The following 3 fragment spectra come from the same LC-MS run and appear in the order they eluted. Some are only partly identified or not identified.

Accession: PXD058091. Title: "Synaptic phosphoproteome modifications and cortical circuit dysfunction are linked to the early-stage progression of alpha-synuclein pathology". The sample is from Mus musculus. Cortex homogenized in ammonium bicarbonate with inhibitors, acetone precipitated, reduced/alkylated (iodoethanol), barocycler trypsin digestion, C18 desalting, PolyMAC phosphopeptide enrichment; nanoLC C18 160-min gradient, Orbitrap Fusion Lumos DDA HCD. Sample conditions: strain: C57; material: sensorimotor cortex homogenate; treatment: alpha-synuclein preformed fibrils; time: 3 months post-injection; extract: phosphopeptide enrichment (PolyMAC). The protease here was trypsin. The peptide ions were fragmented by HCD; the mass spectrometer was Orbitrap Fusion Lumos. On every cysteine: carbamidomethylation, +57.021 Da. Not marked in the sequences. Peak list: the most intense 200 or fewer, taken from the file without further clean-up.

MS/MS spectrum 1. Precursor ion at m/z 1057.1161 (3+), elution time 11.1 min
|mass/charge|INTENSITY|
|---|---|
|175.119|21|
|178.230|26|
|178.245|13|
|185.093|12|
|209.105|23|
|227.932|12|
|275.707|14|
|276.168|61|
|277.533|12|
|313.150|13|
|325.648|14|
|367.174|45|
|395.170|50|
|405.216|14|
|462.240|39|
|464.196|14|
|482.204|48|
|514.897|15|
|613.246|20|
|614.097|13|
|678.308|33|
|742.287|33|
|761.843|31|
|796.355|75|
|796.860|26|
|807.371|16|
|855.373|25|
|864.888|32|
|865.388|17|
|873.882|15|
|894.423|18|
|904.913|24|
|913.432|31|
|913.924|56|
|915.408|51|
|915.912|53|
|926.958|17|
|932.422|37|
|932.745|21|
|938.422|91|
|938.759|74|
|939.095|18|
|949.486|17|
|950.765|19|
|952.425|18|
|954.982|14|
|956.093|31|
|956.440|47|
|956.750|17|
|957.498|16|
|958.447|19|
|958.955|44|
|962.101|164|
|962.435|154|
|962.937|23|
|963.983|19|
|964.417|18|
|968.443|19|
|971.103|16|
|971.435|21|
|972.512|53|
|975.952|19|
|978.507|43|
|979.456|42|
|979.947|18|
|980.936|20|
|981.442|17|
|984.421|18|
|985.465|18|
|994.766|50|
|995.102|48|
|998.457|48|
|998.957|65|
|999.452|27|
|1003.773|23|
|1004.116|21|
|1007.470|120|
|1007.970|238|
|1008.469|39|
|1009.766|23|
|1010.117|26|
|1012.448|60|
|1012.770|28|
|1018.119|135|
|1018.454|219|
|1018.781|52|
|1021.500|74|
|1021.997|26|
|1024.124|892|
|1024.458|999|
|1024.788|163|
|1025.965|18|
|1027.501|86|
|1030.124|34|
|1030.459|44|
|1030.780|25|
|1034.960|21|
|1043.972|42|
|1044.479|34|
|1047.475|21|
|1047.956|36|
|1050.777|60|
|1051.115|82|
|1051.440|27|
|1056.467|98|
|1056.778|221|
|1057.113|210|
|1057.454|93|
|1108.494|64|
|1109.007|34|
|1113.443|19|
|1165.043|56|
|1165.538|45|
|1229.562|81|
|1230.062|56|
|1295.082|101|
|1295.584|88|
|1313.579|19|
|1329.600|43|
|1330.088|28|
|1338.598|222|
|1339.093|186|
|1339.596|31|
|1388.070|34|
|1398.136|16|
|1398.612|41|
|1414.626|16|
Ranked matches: {"ADAHSMELEEKTHS(+79.97)REQSSQESGEETR isolated at M+1": "35%", "ADAHSMELEEKTHSREQSS(+79.97)QESGEETR isolated at M+1": "30%", "ADAHSMELEEKTHSREQS(+79.97)SQESGEETR isolated at M+1": "30%"}
Positional isomers that this scan does not fully resolve.
Protein match: Secretogranin-1 (Chgb, P16014)
Ion assignments (top candidate):
p-H3PO4(3+) M+1: 1024.458
p-H3PO4(3+): 1024.124
y23-H3PO4(2+): 1338.598
p(3+): 1056.778
p(3+) M+1: 1057.113
y23-H3PO4(2+) M+1: 1339.093
p-H3PO4(3+) M+2: 1024.788
y22-H3PO4(2+): 1295.082
p(3+) M+2: 1057.454
y22-H3PO4(2+) M+1: 1295.584
p-H2O(3+) M+1: 1051.115
y21-H3PO4(2+): 1229.562
y14-H3PO4(2+): 796.355
y19-H3PO4(2+): 1108.494
y2: 276.168
p-H2O(3+): 1050.777
y21-H3PO4(2+) M+1: 1230.062
y20-H3PO4(2+): 1165.043
y16-H3PO4(2+) M+1: 915.912
y16-H3PO4(2+): 915.408
y25(3+): 994.766
b4: 395.170
b5: 482.204
y25(3+) M+1: 995.102
y20-H3PO4(2+) M+1: 1165.538
a4: 367.174
y18-H3PO4(2+): 1043.972
y17-H3PO4(2+): 979.456
y18-H3PO4(2+) M+1: 1044.479
b7: 742.287
y6: 678.308
y15-H3PO4(2+): 864.888
y13(2+): 761.843
y23-H3PO4(2+) M+2: 1339.596
p-H2O(3+) M+2: 1051.440
y14-H3PO4(2+) M+1: 796.860
b8: 855.373
internal AH: 209.105
y1: 175.119
b6: 613.246
b10: 1113.443
b9: 984.421
y15-H3PO4(2+) M+1: 865.388
y3: 405.216
b5-H2O: 464.196

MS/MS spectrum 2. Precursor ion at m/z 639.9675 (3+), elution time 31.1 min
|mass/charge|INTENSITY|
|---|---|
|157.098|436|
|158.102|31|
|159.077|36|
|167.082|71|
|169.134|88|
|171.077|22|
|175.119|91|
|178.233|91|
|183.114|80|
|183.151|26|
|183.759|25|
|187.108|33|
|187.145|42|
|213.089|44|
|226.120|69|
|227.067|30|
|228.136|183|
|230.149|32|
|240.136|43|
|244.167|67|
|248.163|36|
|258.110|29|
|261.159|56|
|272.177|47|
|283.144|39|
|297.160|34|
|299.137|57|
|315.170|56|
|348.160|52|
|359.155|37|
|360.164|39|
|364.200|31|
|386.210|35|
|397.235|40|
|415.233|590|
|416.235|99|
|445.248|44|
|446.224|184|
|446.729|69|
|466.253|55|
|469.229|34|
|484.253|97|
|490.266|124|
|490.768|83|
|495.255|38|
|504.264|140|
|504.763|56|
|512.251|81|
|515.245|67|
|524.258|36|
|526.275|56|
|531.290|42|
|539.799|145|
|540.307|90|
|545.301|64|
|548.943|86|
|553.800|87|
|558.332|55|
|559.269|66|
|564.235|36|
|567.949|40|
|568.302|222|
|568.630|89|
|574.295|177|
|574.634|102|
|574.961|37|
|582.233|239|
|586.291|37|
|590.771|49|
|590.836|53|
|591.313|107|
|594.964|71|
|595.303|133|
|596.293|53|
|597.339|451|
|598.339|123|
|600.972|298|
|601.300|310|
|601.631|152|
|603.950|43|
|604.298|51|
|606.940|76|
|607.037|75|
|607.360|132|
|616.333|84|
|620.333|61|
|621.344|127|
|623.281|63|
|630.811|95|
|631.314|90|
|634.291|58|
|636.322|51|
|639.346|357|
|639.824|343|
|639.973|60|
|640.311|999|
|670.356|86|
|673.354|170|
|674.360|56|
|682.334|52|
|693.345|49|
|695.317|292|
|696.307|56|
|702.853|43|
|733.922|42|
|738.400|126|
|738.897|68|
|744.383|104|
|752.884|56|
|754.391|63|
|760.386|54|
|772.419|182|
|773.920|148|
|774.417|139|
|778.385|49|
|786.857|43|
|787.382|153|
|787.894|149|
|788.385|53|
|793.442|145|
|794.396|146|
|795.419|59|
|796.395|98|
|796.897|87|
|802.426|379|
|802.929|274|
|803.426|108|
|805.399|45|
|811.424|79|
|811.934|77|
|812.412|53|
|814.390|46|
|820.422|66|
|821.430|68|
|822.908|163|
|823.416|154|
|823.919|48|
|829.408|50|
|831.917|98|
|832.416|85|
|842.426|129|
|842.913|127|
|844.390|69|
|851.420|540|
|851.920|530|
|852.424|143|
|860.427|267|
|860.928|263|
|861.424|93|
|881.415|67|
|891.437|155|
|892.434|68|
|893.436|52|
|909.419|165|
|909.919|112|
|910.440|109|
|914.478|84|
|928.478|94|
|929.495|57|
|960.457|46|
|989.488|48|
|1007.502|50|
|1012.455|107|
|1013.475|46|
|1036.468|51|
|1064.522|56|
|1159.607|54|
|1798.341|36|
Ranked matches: {"VGASTKLDSS(+79.97)PVLS(+79.97)PGNK isolated at M+1": "70%", "VGASTKLDS(+79.97)SPVLS(+79.97)PGNK isolated at M+1": "25%"}
Positional isomers that this scan does not fully resolve.
Protein match: Misshapen-like kinase 1 (Mink1, Q9JM52)
Ion assignments (top candidate):
y4: 415.233
y6-H3PO4: 597.339
b2: 157.098
y6: 695.317
y17-H3PO4(2+): 860.427
y17-H3PO4(2+) M+1: 860.928
y5: 582.233
y8(2+): 446.224
b3: 228.136
b8: 772.419
y17(2+): 909.419
y8: 891.437
y7: 794.396
b9-NH3: 842.426
y6-H3PO4 M+1: 598.339
y17(2+) M+1: 909.919
y4 M+1: 416.235
y15-H3PO4(2+): 796.395
y16-H3PO4(2+): 831.917
y5-H3PO4: 484.253
b10-H3PO4: 928.478
y17-H3PO4(2+) M+2: 861.424
y15-H3PO4(2+) M+1: 796.897
y16-H3PO4(2+) M+1: 832.416
y8(2+) M+1: 446.729
y8 M+1: 892.434
y2: 261.159
y14-H3PO4(2+): 752.884
b4: 315.170
y8 M+2: 893.436
y6(2+): 348.160
y9-H3PO4: 960.457
b14-H3PO4(2+): 702.853
y8-H3PO4(2+): 397.235
y10-H2O(2+): 564.235
y10-H3PO4(2+): 524.258
b4-H2O: 297.160
b2 M+1: 158.102

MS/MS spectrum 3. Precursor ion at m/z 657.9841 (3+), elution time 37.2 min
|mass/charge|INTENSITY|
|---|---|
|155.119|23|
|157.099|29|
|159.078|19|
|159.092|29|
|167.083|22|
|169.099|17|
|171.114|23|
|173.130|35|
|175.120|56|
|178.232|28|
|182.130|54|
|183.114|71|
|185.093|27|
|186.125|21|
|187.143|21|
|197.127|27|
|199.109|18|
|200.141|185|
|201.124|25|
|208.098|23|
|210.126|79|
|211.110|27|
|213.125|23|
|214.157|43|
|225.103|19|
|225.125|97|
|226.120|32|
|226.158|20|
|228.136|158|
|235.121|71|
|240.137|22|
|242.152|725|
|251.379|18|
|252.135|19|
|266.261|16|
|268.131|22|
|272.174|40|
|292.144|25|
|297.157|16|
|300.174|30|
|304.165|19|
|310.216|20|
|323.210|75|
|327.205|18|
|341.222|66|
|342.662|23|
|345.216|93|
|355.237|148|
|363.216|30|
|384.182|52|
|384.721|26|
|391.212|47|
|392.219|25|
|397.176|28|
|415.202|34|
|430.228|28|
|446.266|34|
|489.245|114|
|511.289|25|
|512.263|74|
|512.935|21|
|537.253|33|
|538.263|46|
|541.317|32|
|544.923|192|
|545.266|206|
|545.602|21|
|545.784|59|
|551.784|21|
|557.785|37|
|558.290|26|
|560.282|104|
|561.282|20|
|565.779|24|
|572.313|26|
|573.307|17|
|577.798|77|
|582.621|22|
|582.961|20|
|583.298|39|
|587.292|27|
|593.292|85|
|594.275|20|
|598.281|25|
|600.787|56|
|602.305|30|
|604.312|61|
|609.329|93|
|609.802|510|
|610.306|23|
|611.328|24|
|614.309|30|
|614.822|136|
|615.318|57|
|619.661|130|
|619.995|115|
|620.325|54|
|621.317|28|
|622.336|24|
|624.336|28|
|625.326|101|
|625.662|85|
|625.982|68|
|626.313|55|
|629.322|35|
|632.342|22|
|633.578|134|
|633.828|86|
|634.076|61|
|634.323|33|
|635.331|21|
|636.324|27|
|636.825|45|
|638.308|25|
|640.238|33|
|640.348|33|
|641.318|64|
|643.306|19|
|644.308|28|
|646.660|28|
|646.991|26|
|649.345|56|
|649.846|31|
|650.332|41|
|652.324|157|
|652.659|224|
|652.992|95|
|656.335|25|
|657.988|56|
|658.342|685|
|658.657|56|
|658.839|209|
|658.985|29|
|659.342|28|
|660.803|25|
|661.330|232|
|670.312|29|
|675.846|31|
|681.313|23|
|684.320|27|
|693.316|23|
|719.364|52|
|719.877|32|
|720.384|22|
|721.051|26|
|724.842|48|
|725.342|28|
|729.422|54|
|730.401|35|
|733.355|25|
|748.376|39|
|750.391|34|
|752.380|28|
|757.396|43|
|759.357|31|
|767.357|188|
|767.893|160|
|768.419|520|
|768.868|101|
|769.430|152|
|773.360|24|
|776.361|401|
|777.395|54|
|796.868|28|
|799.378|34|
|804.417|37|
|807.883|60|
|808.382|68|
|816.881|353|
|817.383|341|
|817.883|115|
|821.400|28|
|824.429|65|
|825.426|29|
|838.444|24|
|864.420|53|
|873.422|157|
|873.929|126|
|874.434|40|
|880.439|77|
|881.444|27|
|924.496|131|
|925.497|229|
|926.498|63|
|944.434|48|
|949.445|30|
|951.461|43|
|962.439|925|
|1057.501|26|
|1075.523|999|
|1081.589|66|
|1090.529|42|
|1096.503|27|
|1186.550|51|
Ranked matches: not identified